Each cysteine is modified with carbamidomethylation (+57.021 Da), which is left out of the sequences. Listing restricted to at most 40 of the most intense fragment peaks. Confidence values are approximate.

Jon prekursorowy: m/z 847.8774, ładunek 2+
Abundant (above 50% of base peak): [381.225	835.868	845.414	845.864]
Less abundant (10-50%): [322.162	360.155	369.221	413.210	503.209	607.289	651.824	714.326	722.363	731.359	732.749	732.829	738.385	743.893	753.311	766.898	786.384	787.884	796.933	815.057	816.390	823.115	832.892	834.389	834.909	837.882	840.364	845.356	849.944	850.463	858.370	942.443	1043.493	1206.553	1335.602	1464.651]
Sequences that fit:
1. MVEEYTGM(+15.99)QTQPHK - 0.99
PTMs: oxidation on M8 | Monoisotopic mass: 1693.7440 Da | Matched intensity: 28% | Cleavages seen: 7 of 13 | Neutral mass: 1693.740 Da | Residues the ladder does not order: M1-V2, G7-M8, Q9-Q11, P12-K14
Labelled peaks: 360.155 b3, 381.225 y3, 732.829 y12^2, 738.385 y6, 753.311 b6, 942.443 y8, 1043.493 y9, 1206.553 y10, 1335.602 y11, 1464.651 y12

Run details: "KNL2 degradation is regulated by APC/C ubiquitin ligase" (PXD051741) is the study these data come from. The sample analysed here came from Arabidopsis thaliana. Sample conditions: extract: IgG bead affinity purification, in-gel tryptic digest. For digestion, trypsin was used. MS/MS acquired on maXis.